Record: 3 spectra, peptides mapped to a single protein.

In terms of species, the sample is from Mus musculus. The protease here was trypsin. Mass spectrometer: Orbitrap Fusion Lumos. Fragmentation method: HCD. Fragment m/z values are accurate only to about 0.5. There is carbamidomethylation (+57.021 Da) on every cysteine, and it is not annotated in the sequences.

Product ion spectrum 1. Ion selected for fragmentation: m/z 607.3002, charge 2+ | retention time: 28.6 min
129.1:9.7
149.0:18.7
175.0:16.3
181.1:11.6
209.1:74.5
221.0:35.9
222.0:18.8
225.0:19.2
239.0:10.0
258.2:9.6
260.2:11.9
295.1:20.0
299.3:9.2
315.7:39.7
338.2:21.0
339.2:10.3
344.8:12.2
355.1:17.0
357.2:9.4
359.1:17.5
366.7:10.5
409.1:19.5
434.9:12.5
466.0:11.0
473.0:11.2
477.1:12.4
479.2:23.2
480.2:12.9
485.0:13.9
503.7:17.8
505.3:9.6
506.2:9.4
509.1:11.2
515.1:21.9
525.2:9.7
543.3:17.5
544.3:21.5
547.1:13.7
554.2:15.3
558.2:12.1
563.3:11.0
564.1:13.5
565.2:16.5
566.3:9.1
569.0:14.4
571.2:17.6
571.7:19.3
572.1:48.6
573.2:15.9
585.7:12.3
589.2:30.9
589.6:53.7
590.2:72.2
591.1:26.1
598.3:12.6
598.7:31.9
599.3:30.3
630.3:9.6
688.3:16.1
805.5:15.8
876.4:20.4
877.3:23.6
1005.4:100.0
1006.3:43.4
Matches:
1. AHEANSAETKR: 0.95
Fragment ions:
m/z 175.0: y1 +R
m/z 805.5: y7
m/z 876.4: y8 +A
m/z 1005.4: y9 +E
m/z 572.1: y10^2 +H
m/z 209.1: b2 +AH
m/z 338.2: b3 +E
m/z 409.1: b4 +A
m/z 505.3: b5-H2O
m/z 181.1: a2
m/z 598.7: precursor-H2O^2
m/z 1006.3: y9 M+1

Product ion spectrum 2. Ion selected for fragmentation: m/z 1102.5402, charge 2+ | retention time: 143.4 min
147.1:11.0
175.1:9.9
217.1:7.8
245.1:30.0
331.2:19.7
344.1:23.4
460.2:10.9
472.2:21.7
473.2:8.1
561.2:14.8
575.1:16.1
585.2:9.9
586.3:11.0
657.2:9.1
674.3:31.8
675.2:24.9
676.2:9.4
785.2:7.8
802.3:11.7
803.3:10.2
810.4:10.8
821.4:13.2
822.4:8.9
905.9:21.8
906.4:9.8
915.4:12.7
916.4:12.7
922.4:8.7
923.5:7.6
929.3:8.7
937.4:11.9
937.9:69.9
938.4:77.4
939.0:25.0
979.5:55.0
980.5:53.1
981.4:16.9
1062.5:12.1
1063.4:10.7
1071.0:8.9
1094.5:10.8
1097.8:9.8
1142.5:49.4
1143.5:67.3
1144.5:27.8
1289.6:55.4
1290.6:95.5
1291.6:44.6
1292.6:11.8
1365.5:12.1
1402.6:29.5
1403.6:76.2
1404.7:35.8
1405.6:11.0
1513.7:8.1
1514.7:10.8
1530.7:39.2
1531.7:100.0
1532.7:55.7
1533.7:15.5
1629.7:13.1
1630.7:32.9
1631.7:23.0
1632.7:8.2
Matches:
1. SENPM(+15.99)VQLFYGTFLTEGVR: 0.99
Fragment ions:
m/z 175.1: y1 +R
m/z 331.2: y3 +GV
m/z 460.2: y4 +E
m/z 561.2: y5 +T
m/z 674.3: y6 +L
m/z 821.4: y7 +F
m/z 922.4: y8 +T
m/z 979.5: y9 +G
m/z 1142.5: y10 +Y
m/z 1289.6: y11 +F
m/z 1402.6: y12 +L
m/z 1629.7: y14 +VQ
m/z 937.9: y16^2 +PM(+15.99)
m/z 217.1: b2 +SE
m/z 575.1: b5 +NPM(+15.99)
m/z 802.3: b7 +VQ
m/z 915.4: b8 +L
m/z 1062.5: b9 +F
m/z 657.2: b6-NH3
m/z 785.2: b7-NH3
m/z 1365.5: b12-H2O
m/z 1513.7: y13-NH3 or b13-NH3
m/z 1530.7: y13 or b13
m/z 1094.5: precursor-NH3^2
m/z 822.4: y7 M+1

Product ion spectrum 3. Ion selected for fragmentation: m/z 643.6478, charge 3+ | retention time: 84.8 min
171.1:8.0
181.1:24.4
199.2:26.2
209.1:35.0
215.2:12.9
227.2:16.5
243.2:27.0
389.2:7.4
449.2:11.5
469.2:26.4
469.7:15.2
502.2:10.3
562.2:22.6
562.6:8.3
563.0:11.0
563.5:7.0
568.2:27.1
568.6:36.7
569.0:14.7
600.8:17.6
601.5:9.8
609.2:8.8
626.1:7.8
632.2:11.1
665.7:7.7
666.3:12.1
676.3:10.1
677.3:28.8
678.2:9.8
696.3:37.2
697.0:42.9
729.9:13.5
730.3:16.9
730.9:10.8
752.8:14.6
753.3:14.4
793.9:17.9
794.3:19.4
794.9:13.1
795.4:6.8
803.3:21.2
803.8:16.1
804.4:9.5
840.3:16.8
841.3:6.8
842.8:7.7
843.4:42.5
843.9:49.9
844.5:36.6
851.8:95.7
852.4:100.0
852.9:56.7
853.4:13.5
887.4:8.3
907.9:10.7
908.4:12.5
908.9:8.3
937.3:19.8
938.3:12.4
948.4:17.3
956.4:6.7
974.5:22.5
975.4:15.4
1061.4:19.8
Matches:
1. EPPTIRPNSPYDLCNR: 0.99
Fragment ions:
m/z 449.2: y3 +CNR
m/z 562.2: y4 +L
m/z 677.3: y5 +D
m/z 840.3: y6 +Y
m/z 937.3: y7 +P
m/z 469.2: y7^2
m/z 696.3: y11^2
m/z 752.8: y12^2 +I
m/z 803.3: y13^2 +T
m/z 852.4: y14^2 +P
m/z 568.6: y14^3
m/z 600.8: y15^3 +P
m/z 227.2: b2 +EP
m/z 842.8: y14-H2O^2
m/z 209.1: b2-H2O
m/z 974.5: b9-H2O
m/z 678.2: y5 M+1
m/z 841.3: y6 M+1
m/z 938.3: y7 M+1
m/z 975.4: b9-H2O M+1

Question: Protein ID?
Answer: Ubiquitin carboxyl-terminal hydrolase 28 (Usp28, Q5I043).

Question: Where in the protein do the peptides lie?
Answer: AHEANSAETKR (126-136), SENPMVQLFYGTFLTEGVR (285-303), EPPTIRPNSPYDLCNR (1019-1034).

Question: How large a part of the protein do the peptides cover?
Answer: Coverage = 46/1051 residues = 4%.